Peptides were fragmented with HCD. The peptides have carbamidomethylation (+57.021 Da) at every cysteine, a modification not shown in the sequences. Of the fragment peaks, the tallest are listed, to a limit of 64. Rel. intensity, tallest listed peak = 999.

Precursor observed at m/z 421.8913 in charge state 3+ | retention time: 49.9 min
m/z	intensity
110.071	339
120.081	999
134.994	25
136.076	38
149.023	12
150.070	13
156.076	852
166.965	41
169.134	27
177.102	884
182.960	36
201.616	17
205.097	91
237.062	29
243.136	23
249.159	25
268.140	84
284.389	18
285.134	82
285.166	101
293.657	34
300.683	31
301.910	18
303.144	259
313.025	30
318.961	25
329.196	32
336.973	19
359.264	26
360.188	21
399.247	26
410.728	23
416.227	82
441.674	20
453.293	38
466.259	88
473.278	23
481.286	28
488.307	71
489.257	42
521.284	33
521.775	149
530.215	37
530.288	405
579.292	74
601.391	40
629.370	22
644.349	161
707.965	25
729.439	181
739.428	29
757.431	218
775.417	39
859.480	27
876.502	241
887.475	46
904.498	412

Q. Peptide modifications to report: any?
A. None to report.

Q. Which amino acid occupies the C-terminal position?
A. Histidine (H)

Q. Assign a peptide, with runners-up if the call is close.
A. GFQRPVYLFH [99%]

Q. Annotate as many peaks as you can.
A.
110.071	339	immonium H
120.081	999	immonium F
134.994	25	unknown
136.076	38	immonium Y
149.023	12	unknown
150.070	13	unknown
156.076	852	y1+
166.965	41	unknown
169.134	27	unknown
177.102	884	a2+
182.960	36	unknown
201.616	17	unknown
205.097	91	b2+
237.062	29	unknown
243.136	23	unknown
249.159	25	unknown
268.140	84	unknown
284.389	18	unknown
285.134	82	y2-H2O+
285.166	101	internal QR
293.657	34	b5++
300.683	31	unknown
301.910	18	unknown
303.144	259	y2+
313.025	30	unknown
318.961	25	unknown
329.196	32	unknown
336.973	19	unknown
359.264	26	unknown
360.188	21	internal PVY
399.247	26	unknown
410.728	23	unknown
416.227	82	y3+
441.674	20	unknown
453.293	38	unknown
466.259	88	y7++
473.278	23	unknown
481.286	28	internal QRPV
488.307	71	unknown
489.257	42	b4+
521.284	33	unknown
521.775	149	y8-NH3++
530.215	37	unknown
530.288	405	y8++
579.292	74	y4+
601.391	40	unknown
629.370	22	unknown
644.349	161	unknown
707.965	25	unknown
729.439	181	unknown
739.428	29	unknown
757.431	218	unknown
775.417	39	y6+
859.480	27	unknown
876.502	241	unknown
887.475	46	unknown
904.498	412	unknown

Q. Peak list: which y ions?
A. y1, y2, y3, y4, y6, y7 and y8.